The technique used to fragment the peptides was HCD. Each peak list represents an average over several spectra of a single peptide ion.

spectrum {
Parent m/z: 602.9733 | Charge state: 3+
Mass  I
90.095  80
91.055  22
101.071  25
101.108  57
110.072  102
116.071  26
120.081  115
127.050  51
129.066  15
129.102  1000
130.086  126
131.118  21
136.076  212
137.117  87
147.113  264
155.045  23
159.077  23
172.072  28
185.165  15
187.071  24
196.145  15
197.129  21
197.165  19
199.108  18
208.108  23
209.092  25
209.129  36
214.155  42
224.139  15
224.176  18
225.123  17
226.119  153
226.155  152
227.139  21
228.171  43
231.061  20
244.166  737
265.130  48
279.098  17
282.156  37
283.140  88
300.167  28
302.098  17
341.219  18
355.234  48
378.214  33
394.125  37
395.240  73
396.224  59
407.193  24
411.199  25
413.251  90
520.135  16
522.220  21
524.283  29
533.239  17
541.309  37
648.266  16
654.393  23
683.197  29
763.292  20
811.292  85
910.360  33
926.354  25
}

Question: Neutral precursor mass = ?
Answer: The value is 1805.898 Da, the product of (m/z − 1.00728) and 3.

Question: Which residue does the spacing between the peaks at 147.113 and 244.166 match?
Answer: The residue mass of proline (P) is 97.053, which matches the gap of 97.053.

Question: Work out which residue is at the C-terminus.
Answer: K = lysine.

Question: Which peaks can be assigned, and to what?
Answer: y(1) = 147.113 | y(2) = 244.166 | y(5) = 533.239 | y(6) = 648.266 | y(7) = 763.292 | y(8) = 926.354 | b(2) = 172.072 | b(3) = 300.167 | b(4) = 413.251 | b(5) = 541.309 | b(6) = 654.393 | y(1)-H2O = 129.102 | y(1)-NH3 = 130.086 | y(2)-H2O = 226.155 | y(2)-NH3 = 227.139 | b(2)-NH3 = 155.045 | b(3)-H2O = 282.156 | b(3)-NH3 = 283.140 | b(4)-H2O = 395.240 | b(4)-NH3 = 396.224 | b(5)-NH3 = 524.283 | int DA-CO = 159.077 | int DA = 187.071 | int VK = 228.171 | int DD = 231.061 | int YD = 279.098 | int DDA = 302.098 | int QIV = 341.219 | int LQI = 355.234 | int YDD = 394.125 | int KYD = 407.193 | int KYDD = 522.220 | immonium Q = 101.071 | immonium K = 101.108 | immonium Y = 136.076

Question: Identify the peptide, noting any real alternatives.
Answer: GNKLQIVKYDDACDPK - 99%

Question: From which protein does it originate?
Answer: Leu/Ile/Val-binding protein (livJ, P0AD96), residues 64 to 79.

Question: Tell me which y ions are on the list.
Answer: y1, y2, y5, y6, y7 and y8.

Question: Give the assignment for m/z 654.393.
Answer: For m/z 654.393, the assignment is b(6): the first 6 residues (GNKLQI), charge 1+.

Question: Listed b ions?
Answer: b2, b3, b4, b5 and b6.